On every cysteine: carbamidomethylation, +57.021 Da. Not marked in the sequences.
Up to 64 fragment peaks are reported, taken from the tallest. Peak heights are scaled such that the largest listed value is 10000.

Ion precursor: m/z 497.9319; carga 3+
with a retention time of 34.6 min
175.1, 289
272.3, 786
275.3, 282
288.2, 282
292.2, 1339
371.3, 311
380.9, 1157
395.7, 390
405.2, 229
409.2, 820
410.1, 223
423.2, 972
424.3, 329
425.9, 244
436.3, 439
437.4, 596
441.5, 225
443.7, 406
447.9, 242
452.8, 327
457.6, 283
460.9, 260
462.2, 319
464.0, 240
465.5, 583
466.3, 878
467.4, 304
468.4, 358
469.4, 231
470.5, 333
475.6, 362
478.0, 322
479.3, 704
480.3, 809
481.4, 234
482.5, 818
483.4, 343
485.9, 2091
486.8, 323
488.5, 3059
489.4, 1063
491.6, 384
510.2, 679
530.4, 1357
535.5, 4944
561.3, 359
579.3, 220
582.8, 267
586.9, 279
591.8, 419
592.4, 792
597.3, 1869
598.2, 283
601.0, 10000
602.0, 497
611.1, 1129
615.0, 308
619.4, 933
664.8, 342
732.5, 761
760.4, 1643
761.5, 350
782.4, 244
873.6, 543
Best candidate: YKMPVIYSTHPR
Assignment confidence: confident
Other contenders: none close
Modified residues: none
Calculated monoisotopic mass: 1490.7704 Da
Mass error: +2.3 ppm
Bond coverage: 9 of 11
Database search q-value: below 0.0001
Protein match: Capsular polysaccharide synthesis enzyme CapG (capG, A0A0H3K5M7)
Peak labels:
175.1, 289 (y1)
272.3, 786 (y2)
275.3, 282 (none)
288.2, 282 (none)
292.2, 1339 (b2)
371.3, 311 (none)
380.9, 1157 (y6(2+))
395.7, 390 (none)
405.2, 229 (b3-H2O)
409.2, 820 (y3)
410.1, 223 (y3 isotope)
423.2, 972 (b3)
424.3, 329 (b3 isotope)
425.9, 244 (none)
436.3, 439 (none)
437.4, 596 (none)
441.5, 225 (none)
443.7, 406 (none)
447.9, 242 (none)
452.8, 327 (none)
457.6, 283 (none)
460.9, 260 (none)
462.2, 319 (none)
464.0, 240 (none)
465.5, 583 (none)
466.3, 878 (none)
467.4, 304 (none)
468.4, 358 (none)
469.4, 231 (none)
470.5, 333 (none)
475.6, 362 (none)
478.0, 322 (none)
479.3, 704 (none)
480.3, 809 (none)
481.4, 234 (none)
482.5, 818 (none)
483.4, 343 (none)
485.9, 2091 (none)
486.8, 323 (none)
488.5, 3059 (none)
489.4, 1063 (none)
491.6, 384 (none)
510.2, 679 (y4)
530.4, 1357 (none)
535.5, 4944 (y9(2+))
561.3, 359 (none)
579.3, 220 (y5-H2O)
582.8, 267 (none)
586.9, 279 (none)
591.8, 419 (none)
592.4, 792 (none)
597.3, 1869 (y5)
598.2, 283 (y5 isotope)
601.0, 10000 (y10(2+))
602.0, 497 (none)
611.1, 1129 (b10(2+))
615.0, 308 (none)
619.4, 933 (b5)
664.8, 342 (none)
732.5, 761 (b6)
760.4, 1643 (y6)
761.5, 350 (y6 isotope)
782.4, 244 (none)
873.6, 543 (y7)

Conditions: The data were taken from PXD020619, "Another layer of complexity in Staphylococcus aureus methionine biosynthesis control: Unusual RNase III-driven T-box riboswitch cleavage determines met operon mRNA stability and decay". The biological material was derived from Staphylococcus aureus subsp. aureus str. Newman. The sample: strain: Newman; material: cells; medium: chemically defined medium without methionine; treatment: methionine addition after methionine deprivation; dose: 10 mM methionine; time: 60 min after methionine addition; method: Orbitrap Elite, label-free. Digested with trypsin. Frag. method: CID. Fragment m/z values are accurate only to about 0.5.